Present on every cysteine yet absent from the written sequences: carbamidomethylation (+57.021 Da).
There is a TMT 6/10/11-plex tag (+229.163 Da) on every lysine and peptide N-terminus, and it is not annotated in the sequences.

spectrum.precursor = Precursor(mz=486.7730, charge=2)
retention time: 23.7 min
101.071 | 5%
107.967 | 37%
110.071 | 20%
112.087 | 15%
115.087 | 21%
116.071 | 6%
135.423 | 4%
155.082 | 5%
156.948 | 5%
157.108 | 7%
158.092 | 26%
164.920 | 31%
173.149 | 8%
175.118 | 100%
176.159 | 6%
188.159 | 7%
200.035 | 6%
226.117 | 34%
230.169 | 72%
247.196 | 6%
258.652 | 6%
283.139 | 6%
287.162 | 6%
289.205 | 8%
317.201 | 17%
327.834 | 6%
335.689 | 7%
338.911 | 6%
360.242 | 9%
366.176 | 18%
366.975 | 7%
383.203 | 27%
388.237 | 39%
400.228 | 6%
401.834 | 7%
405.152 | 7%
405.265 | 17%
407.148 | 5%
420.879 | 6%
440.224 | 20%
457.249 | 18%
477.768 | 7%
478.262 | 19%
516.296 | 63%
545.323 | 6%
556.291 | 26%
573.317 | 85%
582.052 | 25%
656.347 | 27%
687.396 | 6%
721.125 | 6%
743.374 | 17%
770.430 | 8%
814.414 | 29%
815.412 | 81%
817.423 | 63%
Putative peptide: SAQGPQR
Posterior probability: 90%
Formula: C37[13C]4H70N13[15N]O13; Mass error: -3.8 ppm; Intensity explained: 57%; Protein: Protein SPT2 homolog (Spty2d1, Q68FG3); Observed mass: 971.531 Da; Order taken from the database: P5-Q6
Assigned peaks: imm. Q at 101.07; imm. R-17 at 112.09; internal GP at 155.08; y1-18 at 157.11; y1-17 at 158.09; y1 at 175.12; internal PQ at 226.12; whole tag at 230.17; internal QGP at 283.14; a1 at 289.21; b1 at 317.20; a2 at 360.24; y3-17 at 383.20; b2 at 388.24; y3 at 400.23; y4-17 at 440.22; y4 at 457.25; p-18^2+ at 477.77; p-17^2+ at 478.26; b3 at 516.30; a4 at 545.32; b4-17 at 556.29; b4 at 573.32; y6 at 656.35

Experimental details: Sample organism: Mus musculus. Proteins were digested with trypsin. The mass spectrometer used was Q Exactive Plus, with HCD as the fragmentation method.